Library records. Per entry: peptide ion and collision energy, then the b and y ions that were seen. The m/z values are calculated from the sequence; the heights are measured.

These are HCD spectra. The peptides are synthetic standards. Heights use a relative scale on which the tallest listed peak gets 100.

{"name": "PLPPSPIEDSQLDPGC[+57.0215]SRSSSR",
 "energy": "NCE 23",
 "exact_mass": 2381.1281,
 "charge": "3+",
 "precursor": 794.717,
 "productMz": [175.119, 211.144, 308.197, 492.282, 497.230, 718.831, 776.344, 945.934, 989.450, 993.453, 1037.977, 1086.503, 1143.045, 1389.690],
 "abundance": [1, 31, 5, 2, 100, 6, 3, 7, 5, 9, 27, 70, 2, 7],
 "ion": ["y1", "b2", "b3", "b5", "y9(2+)", "y13(2+)", "y14(2+)", "y17(2+)", "y18(2+)", "y9", "y19(2+)", "y20(2+)", "y21(2+)", "b13"]}

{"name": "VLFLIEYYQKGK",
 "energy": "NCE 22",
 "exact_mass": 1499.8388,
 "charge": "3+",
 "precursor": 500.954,
 "productMz": [147.113, 204.134, 213.160, 312.179, 332.229, 360.228, 393.711, 458.232, 460.288, 473.312, 514.774, 571.316, 586.396, 623.351, 644.850, 701.392, 715.439, 786.414, 878.502, 915.457, 1028.541, 1141.625],
 "abundance": [1, 1, 15, 1, 1, 2, 1, 1, 1, 1, 8, 10, 1, 1, 100, 19, 1, 2, 1, 3, 2, 1],
 "ion": ["y1", "y2", "b2", "y5(2+)", "y3", "b3", "y6(2+)", "y7(2+)", "y4", "b4", "y8(2+)", "y9(2+)", "b5", "y5", "y10(2+)", "y11(2+)", "b6", "y6", "b7", "y7", "y8", "y9"]}

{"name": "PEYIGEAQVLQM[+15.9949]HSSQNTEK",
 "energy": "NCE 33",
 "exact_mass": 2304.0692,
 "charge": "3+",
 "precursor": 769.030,
 "productMz": [147.113, 227.103, 390.166, 491.246, 659.806, 689.314, 706.337, 793.369, 873.410, 901.921, 930.428, 958.463, 987.478, 1077.463, 1205.521, 1318.606],
 "abundance": [26, 100, 56, 4, 5, 5, 7, 18, 8, 26, 18, 14, 7, 7, 5, 8],
 "ion": ["y1", "b2", "b3", "y4", "y11(2+)", "b6", "y6", "y7", "y15(2+)", "y16(2+)", "y8", "y17(2+)", "b9", "y9", "y10", "y11"]}

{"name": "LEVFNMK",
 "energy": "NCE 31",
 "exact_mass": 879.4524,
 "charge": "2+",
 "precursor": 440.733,
 "productMz": [147.113, 243.134, 278.153, 342.202, 384.191, 392.196, 539.265, 638.333, 767.376],
 "abundance": [52, 73, 37, 4, 6, 51, 64, 100, 91],
 "ion": ["y1", "b2", "y2", "b3", "y6(2+)", "y3", "y4", "y5", "y6"]}

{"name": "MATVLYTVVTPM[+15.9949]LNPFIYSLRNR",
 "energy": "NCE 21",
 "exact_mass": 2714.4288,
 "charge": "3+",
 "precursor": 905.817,
 "productMz": [304.133, 403.201, 516.285, 679.348, 818.935, 869.459, 918.993, 968.527, 978.533, 1019.051, 1100.583, 1157.125, 1257.183],
 "abundance": [8, 10, 20, 9, 55, 55, 100, 29, 9, 72, 72, 38, 7],
 "ion": ["b3", "b4", "b5", "b6", "y13(2+)", "y14(2+)", "y15(2+)", "y16(2+)", "b9", "y17(2+)", "y18(2+)", "y19(2+)", "y21(2+)"]}

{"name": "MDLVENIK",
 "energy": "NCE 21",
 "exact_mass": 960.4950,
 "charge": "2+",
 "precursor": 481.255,
 "productMz": [147.113, 247.075, 260.197, 358.221, 360.159, 374.240, 415.735, 459.227, 503.282, 588.270, 602.351, 702.313, 715.435, 815.397, 830.462],
 "abundance": [5, 82, 2, 11, 33, 5, 1, 9, 47, 1, 61, 1, 100, 2, 85],
 "ion": ["y1", "b2", "y2", "y6(2+)", "b3", "y3", "y7(2+)", "b4", "y4", "b5", "y5", "b6", "y6", "b7", "y7"]}

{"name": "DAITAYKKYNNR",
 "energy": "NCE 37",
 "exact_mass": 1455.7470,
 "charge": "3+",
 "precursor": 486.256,
 "productMz": [175.119, 187.071, 283.638, 289.162, 300.155, 347.685, 401.203, 403.205, 411.733, 493.264, 528.783, 566.268, 579.307, 584.803, 635.849, 671.367, 694.363, 763.398, 822.458, 985.521, 1056.558, 1157.606, 1168.600],
 "abundance": [12, 33, 1, 6, 4, 7, 2, 23, 36, 37, 30, 82, 64, 2, 12, 1, 100, 1, 40, 18, 8, 3, 1],
 "ion": ["y1", "b2", "y4(2+)", "y2", "b3", "y5(2+)", "b4", "y3", "y6(2+)", "y7(2+)", "y8(2+)", "y4", "y9(2+)", "b10(2+)", "y10(2+)", "y11(2+)", "y5", "b7", "y6", "y7", "y8", "y9", "b10"]}

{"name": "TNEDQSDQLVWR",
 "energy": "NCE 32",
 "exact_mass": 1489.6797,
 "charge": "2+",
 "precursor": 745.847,
 "productMz": [175.119, 216.098, 345.140, 361.198, 460.167, 460.267, 573.351, 588.226, 675.258, 701.409, 790.285, 816.436, 903.468, 918.344, 1031.527, 1146.554, 1275.596, 1389.639],
 "abundance": [39, 85, 22, 100, 16, 49, 28, 4, 2, 47, 2, 34, 84, 1, 45, 58, 37, 2],
 "ion": ["y1", "b2", "b3", "y2", "b4", "y3", "y4", "b5", "b6", "y5", "b7", "y6", "y7", "b8", "y8", "y9", "y10", "y11"]}

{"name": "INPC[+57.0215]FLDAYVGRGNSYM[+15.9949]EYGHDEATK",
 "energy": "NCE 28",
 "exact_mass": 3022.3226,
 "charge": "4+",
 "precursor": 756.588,
 "productMz": [147.113, 228.134, 248.160, 319.198, 379.177, 448.240, 460.709, 525.230, 563.267, 632.286, 721.985, 723.796, 760.327, 798.022, 847.045, 900.388, 915.889, 920.411, 932.739, 959.746, 965.423, 1046.955, 1049.453, 1082.474, 1139.987, 1196.529, 1270.063],
 "abundance": [4, 42, 2, 3, 2, 5, 2, 2, 3, 2, 5, 2, 15, 11, 21, 11, 6, 5, 100, 2, 10, 6, 4, 8, 12, 10, 14],
 "ion": ["y1", "b2", "y2", "y3", "y7(2+)", "y4", "y8(2+)", "y9(2+)", "y5", "b5", "y19(3+)", "y12(2+)", "y20(3+)", "y21(3+)", "y22(3+)", "y23(3+)", "y16(2+)", "y8", "y24(3+)", "b25(3+)", "y17(2+)", "y18(2+)", "y9", "y19(2+)", "y20(2+)", "y21(2+)", "y22(2+)"]}

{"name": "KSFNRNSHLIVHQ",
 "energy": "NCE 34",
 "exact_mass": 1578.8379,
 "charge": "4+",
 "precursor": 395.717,
 "productMz": [147.076, 284.135, 383.204, 484.588, 486.244, 496.288, 542.786, 599.328, 609.372],
 "abundance": [100, 38, 15, 9, 18, 12, 16, 8, 8],
 "ion": ["y1", "y2", "y3", "y12(3+)", "b8(2+)", "y4", "b9(2+)", "b10(2+)", "y5"]}